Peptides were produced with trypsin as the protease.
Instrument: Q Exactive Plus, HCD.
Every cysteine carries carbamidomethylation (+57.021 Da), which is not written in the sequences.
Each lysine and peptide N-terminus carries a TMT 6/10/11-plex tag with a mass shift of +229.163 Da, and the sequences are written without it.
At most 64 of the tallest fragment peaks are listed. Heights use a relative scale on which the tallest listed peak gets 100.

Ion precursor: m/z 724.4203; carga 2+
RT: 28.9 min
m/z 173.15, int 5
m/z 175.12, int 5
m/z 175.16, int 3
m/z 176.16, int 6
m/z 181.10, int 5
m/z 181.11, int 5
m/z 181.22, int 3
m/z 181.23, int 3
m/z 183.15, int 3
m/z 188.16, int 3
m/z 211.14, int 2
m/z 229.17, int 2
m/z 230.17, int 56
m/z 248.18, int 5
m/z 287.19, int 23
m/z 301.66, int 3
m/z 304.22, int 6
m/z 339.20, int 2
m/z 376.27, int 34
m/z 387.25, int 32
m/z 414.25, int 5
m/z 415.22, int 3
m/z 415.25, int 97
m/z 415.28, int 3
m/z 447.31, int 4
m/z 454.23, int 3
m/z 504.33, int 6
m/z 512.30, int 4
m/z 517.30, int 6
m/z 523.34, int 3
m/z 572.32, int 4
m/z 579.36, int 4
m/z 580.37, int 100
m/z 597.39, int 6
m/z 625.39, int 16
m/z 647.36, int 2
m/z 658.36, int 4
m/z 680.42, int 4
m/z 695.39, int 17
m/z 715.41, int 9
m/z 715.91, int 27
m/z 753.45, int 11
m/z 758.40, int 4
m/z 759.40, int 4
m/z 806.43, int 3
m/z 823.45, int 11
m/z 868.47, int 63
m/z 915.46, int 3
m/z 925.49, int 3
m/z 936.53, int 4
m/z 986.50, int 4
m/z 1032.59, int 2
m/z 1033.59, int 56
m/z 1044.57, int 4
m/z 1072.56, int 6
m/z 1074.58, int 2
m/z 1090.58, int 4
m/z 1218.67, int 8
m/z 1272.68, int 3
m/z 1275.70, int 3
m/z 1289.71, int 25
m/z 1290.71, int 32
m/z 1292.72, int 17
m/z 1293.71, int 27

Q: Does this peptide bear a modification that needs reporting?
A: Modifications to report: none.

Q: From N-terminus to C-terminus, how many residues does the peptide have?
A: A total of 9 residues.

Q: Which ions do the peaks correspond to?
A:
mz,ion
376.27,y1
523.34,y2
580.37,y3
695.39,y4
823.45,y5
936.53,y6
1033.59,y7
517.30,y7++
287.19,b1
415.25,b2
512.30,b3
625.39,b4
753.45,b5
868.47,b6
925.49,b7
1072.56,b8
806.43,y5-NH3
572.32,y8-H2O++
387.25,a2
597.39,a4
1044.57,a8
715.41,prec-H2O++
715.91,prec-NH3++
183.15,internal PL-CO
211.14,internal PL
339.20,internal QPL
454.23,internal PLQD
230.17,tag ion

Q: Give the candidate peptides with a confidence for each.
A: GQPLQDGFK (confidence 99%)
Probably mixed in: DAIEEQALNENNVQK [z=3] - y2 504.33, b4 658.36, b6 915.46, b7 986.50, y7 1074.58